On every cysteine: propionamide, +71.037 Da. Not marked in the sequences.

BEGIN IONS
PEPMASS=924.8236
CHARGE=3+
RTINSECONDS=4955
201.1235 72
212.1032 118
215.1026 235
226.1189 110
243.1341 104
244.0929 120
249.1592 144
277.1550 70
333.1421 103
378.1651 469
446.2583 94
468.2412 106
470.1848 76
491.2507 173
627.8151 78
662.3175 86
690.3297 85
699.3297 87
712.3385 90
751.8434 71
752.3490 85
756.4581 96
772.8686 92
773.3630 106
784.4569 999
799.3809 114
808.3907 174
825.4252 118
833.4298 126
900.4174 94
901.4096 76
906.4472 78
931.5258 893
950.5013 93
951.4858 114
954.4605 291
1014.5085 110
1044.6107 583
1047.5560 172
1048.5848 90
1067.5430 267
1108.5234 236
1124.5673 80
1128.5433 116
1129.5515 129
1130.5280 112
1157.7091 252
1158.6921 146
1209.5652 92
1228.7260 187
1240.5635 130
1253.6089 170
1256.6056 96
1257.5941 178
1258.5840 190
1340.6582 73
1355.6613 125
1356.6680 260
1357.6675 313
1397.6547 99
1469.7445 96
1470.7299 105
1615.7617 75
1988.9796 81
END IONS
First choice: SNRPQEIEIGESGFALLFPQIEGIK
Chance of being right: 99%
Modified residues: none | Monoisotopic mass: 2771.4494 Da | Precursor error: -0.2 ppm | Cleavages seen: 14 of 24 | From protein: F-box protein 22 (FBXO22, A5PJX0) | Order not shown by the fragments: S1-E6, P19-I21, E22-K25
Labelled peaks: int PQ 226.1189, int EI 243.1341, y4 446.2583, int PQEI 468.2412, b12-NH3²⁺ 662.3175, b13-H2O²⁺ 690.3297, b13²⁺ 699.3297, b6 712.3385, b14²⁺ 772.8686, y7 784.4569, b15-H2O²⁺ 799.3809, b15²⁺ 808.3907, b7 825.4252, y8 931.5258, b8 954.4605, y9 1044.6107, b9 1067.5430, b10 1124.5673, y10 1157.7091, y11 1228.7260, b11 1253.6089, b12 1340.6582, b13 1397.6547, b15 1615.7617, b18 1988.9796

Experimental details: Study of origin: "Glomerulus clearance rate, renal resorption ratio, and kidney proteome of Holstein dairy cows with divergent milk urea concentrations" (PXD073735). Sample: Bos taurus. Conditions of this sample: strain: German Holstein; material: kidney cortex and medulla; medium: total mixed ration, 15% crude protein. Cleavage enzyme: trypsin. Instrument | Q Exactive HF.